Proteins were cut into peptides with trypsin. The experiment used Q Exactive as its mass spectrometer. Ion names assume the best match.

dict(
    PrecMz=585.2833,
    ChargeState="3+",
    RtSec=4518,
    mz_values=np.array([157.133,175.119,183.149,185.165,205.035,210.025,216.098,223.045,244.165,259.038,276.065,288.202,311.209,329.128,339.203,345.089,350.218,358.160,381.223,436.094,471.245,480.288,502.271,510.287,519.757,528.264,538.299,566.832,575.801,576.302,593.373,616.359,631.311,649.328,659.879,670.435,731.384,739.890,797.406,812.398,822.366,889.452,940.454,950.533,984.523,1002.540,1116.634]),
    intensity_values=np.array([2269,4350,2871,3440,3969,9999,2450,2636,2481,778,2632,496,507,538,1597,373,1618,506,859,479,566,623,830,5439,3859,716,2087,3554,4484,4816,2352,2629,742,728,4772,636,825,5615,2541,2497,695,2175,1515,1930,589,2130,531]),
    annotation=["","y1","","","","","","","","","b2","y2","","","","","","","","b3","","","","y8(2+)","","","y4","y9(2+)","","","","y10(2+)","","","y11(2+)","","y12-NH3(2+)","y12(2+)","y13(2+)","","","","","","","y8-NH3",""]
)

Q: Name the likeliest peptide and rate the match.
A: C(+57.02)DC(+57.02)SVLPLRDYSLR
Est. probability: 99%

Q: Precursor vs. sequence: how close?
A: theoretical_mz=585.2835; error=-0.4 ppm.

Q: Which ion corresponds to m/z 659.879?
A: mz=659.879; ion=y11(2+); description=the last 11 residues (SVLPLRDYSLR), charge 2+